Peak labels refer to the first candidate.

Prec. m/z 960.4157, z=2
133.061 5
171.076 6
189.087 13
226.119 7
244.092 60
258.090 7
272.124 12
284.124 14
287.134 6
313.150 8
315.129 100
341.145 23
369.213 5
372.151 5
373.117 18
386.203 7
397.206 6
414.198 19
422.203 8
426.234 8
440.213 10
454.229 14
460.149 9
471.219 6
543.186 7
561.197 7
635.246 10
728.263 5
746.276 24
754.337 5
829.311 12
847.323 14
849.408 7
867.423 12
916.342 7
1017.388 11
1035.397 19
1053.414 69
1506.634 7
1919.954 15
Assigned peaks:
y2-H2O 189.087
internal-GPA 226.119
b2 244.092
internal-PC[Carbamidomethyl] 258.090
internal-PAD 284.124
a3 287.134
b3 315.129
internal-GPAD 341.145
internal-PC[Carbamidomethyl]D 373.117
a4 386.203
internal-PADI 397.206
b4 414.198
internal-PC[Carbamidomethyl]DS 460.149
b5 471.219
internal-PC[Carbamidomethyl]DST 561.197
b8 754.337
b9-H2O 849.408
b9 867.423
y10-H2O 1035.397
y10 1053.414
y15 1506.634
Shortlist:
1. DQAVGPADIPC[Carbamidomethyl]DSTGQTST: 90%
PTMs: carbamidomethylation on C11; Mass error: -2.4 ppm; Intensity explained: 69%; Protein's organism: Homo sapiens; Order not shown by the fragments: D1-Q2, P6-D8, P10-T19

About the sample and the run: The sample was prepared from Homo sapiens. Conditions of this sample: strain: HEK 293T cells (expression host); material: purified recombinant Sgk3 protein; extract: GluC digest. Digestion protease: Glu-C. Mass spectrometer: Q Exactive. Multiply charged fragments may be listed at their singly charged m/z, since the data were charge-deconvoluted.